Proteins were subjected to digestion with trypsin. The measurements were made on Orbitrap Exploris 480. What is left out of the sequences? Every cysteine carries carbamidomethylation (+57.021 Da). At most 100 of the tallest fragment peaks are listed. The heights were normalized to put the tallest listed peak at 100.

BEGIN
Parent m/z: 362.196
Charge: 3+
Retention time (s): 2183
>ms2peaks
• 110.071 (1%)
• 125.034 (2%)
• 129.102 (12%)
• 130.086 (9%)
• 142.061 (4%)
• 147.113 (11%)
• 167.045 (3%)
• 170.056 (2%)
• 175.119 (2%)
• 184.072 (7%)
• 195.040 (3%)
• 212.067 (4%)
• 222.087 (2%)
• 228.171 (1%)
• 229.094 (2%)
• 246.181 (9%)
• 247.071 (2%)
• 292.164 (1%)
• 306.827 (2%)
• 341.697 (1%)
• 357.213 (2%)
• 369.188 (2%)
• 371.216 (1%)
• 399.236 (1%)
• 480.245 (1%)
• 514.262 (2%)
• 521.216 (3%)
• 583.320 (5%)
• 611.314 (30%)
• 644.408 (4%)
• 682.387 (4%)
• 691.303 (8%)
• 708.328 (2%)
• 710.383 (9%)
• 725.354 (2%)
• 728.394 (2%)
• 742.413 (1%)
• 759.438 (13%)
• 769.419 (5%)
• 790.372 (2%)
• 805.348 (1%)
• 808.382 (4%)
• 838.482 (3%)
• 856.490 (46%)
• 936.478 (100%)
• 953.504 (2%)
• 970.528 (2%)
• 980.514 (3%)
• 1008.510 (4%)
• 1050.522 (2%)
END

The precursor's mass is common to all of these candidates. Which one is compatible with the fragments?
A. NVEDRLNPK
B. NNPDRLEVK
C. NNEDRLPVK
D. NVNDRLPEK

B, sequence NNPDRLEVK.

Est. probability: 0.99
Fragment ions:
  147.11 y1
  246.18 y2
  644.41 y5
  759.44 y6
  856.49 y7
  970.53 y8
  229.09 b2
  129.10 y1-H2O
  130.09 y1-NH3
  228.17 y2-H2O
  357.21 y3-H2O
  742.41 y6-NH3
  371.22 y6-H2O++
  838.48 y7-H2O
  953.50 y8-NH3
  212.07 b2-NH3
  369.19 int(PDR)
  399.24 int(RLE)
  514.26 int(DRLE)
  611.31 int(PDRLE)
  710.38 int(PDRLEV)